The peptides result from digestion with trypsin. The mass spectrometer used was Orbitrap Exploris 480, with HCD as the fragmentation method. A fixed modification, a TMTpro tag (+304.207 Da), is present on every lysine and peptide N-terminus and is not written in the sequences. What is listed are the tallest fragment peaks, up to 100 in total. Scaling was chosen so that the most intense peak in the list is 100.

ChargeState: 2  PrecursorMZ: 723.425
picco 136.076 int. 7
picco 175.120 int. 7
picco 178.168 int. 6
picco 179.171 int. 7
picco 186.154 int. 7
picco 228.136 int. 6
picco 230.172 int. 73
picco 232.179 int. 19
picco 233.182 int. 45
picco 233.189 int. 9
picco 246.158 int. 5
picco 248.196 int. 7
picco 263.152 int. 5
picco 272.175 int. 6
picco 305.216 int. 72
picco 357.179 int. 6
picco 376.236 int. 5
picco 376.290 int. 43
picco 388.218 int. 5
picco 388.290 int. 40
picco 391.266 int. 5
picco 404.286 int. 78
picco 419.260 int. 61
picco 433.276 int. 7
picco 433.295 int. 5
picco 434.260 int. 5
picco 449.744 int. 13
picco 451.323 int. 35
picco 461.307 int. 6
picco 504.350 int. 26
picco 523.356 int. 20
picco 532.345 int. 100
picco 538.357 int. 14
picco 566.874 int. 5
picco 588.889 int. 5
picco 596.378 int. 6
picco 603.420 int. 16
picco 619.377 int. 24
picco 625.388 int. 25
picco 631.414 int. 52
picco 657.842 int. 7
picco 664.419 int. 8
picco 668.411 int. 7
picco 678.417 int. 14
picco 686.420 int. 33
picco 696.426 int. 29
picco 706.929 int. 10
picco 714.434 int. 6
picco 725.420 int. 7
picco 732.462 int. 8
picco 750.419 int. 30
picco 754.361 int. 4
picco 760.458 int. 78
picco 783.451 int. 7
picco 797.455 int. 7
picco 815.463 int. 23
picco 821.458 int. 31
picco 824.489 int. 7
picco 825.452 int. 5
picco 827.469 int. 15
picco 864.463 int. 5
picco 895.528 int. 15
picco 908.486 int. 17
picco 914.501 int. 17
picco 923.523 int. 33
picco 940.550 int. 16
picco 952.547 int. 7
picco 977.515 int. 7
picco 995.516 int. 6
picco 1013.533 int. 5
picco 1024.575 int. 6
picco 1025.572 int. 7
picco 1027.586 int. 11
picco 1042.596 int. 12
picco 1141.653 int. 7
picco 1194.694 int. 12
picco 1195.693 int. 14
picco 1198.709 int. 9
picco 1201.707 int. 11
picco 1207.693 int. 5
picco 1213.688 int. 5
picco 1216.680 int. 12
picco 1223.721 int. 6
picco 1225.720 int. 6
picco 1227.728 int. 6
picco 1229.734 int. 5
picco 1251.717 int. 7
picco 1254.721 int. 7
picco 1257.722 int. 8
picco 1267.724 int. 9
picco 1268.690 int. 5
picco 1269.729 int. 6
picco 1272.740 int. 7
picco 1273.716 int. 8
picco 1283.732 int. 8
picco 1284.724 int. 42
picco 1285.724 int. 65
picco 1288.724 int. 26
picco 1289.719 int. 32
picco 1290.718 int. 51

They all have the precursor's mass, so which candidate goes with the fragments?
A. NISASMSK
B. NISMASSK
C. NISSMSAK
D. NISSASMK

Selected: B, NISMASSK.

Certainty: 99%
Peak identities:
ion	m/z
whole tag	305.216
a1	391.266
b1	419.260
y1	451.323
a2	504.350
b2	532.345
y2	538.357
b3	619.377
y3	625.388
y4-H2O	678.417
y4	696.426
b4	750.419
b5	821.458
y5	827.469
b6	908.486
y6	914.501
b7-H2O	977.515
b7	995.516
y7	1027.586